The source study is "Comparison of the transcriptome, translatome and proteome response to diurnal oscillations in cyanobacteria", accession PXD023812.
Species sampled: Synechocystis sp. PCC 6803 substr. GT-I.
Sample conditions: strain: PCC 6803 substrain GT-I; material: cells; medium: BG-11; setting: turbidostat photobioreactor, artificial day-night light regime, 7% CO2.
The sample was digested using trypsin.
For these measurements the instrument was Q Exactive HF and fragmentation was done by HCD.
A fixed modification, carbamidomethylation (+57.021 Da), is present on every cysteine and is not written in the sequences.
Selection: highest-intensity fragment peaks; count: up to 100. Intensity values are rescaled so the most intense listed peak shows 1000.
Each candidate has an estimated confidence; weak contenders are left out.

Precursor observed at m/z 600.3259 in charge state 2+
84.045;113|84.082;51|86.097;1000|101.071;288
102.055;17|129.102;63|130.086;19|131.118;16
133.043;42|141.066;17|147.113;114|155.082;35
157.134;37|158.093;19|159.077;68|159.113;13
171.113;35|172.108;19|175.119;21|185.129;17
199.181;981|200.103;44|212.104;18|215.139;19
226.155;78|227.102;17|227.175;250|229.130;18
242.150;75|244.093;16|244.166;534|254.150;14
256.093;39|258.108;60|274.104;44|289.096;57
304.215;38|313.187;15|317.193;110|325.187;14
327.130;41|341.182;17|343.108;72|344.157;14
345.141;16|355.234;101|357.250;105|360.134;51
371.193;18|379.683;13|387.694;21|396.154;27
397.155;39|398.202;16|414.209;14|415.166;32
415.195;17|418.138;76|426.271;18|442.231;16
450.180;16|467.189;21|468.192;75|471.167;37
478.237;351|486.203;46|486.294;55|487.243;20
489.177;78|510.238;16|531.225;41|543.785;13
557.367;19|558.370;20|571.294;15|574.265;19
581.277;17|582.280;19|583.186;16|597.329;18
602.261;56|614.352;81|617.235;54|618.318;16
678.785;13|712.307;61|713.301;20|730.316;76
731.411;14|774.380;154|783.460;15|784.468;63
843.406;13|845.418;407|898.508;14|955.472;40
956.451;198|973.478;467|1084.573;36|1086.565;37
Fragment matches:
* 147.113 = y1 +K
* 244.166 = y2 +P
* 357.250 = y3 +L
* 486.294 = y4 +E
* 614.352 = y5 +Q
* 774.380 = y6 +C
* 387.694 = y6^2
* 845.418 = y7 +A
* 973.478 = y8 +Q
* 487.243 = y8^2
* 1086.565 = y9 +I
* 543.785 = y9^2
* 227.175 = b2 +LI
* 355.234 = b3 +Q
* 426.271 = b4 +A
* 843.406 = b7 +CQE
* 129.102 = y1-H2O
* 130.086 = y1-NH3
* 226.155 = y2-H2O
* 597.329 = y5-NH3
* 414.209 = y7-H2O^2
* 955.472 = y8-H2O
* 956.451 = y8-NH3
* 478.237 = y8-H2O^2
* 199.181 = a2
* 172.108 = int. QA-CO
* 200.103 = int. QA
* 242.150 = int. IQ
* 258.108 = int. QE
* 289.096 = int. CQ
* 313.187 = int. IQA
* 360.134 = int. QAC
* 371.193 = int. QEL
* 418.138 = int. CQE
* 489.177 = int. ACQE
* 531.225 = int. CQEL
* 84.045 = imm(E-H2O)
* 84.082 = imm(K-NH3)
* 86.097 = imm(L/I)
* 101.071 = imm(Q)
* 102.055 = imm(E)
* 133.043 = imm(C(cam))
ID: LIQACQELPK (very strong, 99%)
Molecular formula: C52H90N14O16S
Monoisotopic mass: 1198.6380 Da
Cleavages seen: 9 of 9
Protein: tRNA-2-methylthio-N(6)-dimethylallyladenosine synthase (miaB, P73127)
Precursor neutral mass: 1198.637 Da
Stretches of unproven order: none